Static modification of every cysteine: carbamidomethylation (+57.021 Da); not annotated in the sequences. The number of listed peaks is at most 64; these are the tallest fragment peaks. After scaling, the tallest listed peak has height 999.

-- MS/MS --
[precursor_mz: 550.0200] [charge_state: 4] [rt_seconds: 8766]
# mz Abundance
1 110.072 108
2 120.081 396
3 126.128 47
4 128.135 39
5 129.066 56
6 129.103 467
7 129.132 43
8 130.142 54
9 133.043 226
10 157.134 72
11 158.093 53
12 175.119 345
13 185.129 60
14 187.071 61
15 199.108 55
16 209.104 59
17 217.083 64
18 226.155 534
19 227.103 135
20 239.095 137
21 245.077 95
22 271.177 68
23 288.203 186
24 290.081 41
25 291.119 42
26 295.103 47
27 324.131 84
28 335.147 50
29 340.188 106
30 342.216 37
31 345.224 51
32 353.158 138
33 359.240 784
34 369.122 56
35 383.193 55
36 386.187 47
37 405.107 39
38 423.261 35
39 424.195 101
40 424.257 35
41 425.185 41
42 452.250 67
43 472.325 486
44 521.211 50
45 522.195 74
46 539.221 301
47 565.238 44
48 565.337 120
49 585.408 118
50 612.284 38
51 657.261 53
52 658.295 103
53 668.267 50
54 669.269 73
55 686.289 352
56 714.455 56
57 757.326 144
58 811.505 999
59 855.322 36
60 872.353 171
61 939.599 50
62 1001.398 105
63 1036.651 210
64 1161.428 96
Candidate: NTHADFADECPKPELLAIR 0.90
Calculated monoisotopic mass: 2196.0634 Da
Precursor error: -5.7 ppm
Share of listed intensity explained: 84%
Backbone bonds with an ion: 16 of 18
From protein: Ran-specific GTPase-activating protein (RANBP1, P43487)
Protein positions: 123-141
Protein's organism: Homo sapiens
Order not fixed by the main ion series: N1-H3
Interpreted peaks:
* 811.505 = y7
* 359.240 = y3
* 226.155 = internal PK
* 472.325 = y4
* 120.081 = Imm-F
* 686.289 = b6
* 175.119 = y1
* 539.221 = b5
* 133.043 = Imm-C(cam)
* 1036.651 = y9
* 288.203 = y2
* 872.353 = b8
* 757.326 = b7
* 353.158 = b3
* 227.103 = internal PE
* 565.337 = internal PKPEL
* 585.408 = y5
* 110.072 = Imm-H
* 340.188 = internal PEL
* 1001.398 = b9
* 658.295 = a6
* 424.195 = b4
* 1161.428 = b10
* 245.077 = internal DE
* 324.131 = internal HAD
* 522.195 = b5-NH3
* 669.269 = b6-NH3
* 157.134 = internal LA-CO
* 271.177 = y2-NH3
* 452.250 = internal PKPE
* 217.083 = internal DE-CO
* 187.071 = internal AD
* 185.129 = internal LA
* 209.104 = internal HA
* 714.455 = y6
* 199.108 = internal PE-CO
* 158.093 = y1-NH3
* 939.599 = y8
* 521.211 = b5-H2O
* 335.147 = b3-H2O
* 386.187 = internal CPK
* 290.081 = internal EC
* 405.107 = internal DEC
* 342.216 = y3-NH3
* 855.322 = b8-NH3

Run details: Derived from Homo sapiens. Recorded for this sample: strain: HEK293T; material: cells; method: Q Exactive, data-dependent MS/MS. The data were collected using HCD fragmentation.